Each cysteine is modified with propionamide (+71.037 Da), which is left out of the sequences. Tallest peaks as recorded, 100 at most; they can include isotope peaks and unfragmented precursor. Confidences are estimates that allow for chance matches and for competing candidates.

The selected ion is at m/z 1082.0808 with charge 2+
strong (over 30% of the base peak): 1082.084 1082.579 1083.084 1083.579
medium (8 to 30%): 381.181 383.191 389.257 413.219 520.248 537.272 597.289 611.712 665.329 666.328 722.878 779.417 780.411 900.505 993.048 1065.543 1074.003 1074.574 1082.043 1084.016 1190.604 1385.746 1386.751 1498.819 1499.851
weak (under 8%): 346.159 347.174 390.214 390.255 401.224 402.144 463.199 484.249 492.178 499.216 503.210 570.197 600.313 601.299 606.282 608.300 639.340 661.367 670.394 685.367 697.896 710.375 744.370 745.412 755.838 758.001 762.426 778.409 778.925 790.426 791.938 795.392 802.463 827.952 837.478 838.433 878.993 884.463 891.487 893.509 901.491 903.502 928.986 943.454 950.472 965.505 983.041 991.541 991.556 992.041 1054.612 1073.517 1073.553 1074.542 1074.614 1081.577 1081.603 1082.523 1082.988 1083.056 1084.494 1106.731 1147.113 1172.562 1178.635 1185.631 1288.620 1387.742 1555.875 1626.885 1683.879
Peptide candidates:
  FLKPPSSEVLCILGAGVQAY	99%
Modified residues: only the fixed ones
Error: +1.1 ppm
Intensity explained: 27%
Bonds covered: 11 of 19
Protein: Ketimine reductase mu-crystallin (CRYM, Q14894)
Location: 130-149
Protein's organism: Homo sapiens
Precursor neutral mass: 2162.147 Da
Fragment ions: precursor++ 1082.084; y7 665.329; y7 isotope 666.328; y3 381.181; b12 1385.746; b3 389.257; y10 1065.543; y5 537.272; b13 1498.819; internal PPSSEV 597.289; y5-NH3 520.248; b12 isotope 1386.751; y9 891.487; y8 778.409; b19++ 991.541; internal LCI 401.224; b6 670.394; y11 1178.635; precursor-NH3++ 1073.553; b14 1555.875; b19++ isotope 992.041; y6 608.300; b15 1626.885; b19-NH3++ 983.041

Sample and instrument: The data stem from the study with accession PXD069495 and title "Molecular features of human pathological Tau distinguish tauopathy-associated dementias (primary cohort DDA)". Species of origin: Homo sapiens. The sample: material: cerebral cortex; clinical group: chronic traumatic encephalopathy; extract: sarkosyl-insoluble fraction. Digest: trypsin. Source instrument: timsTOF Pro.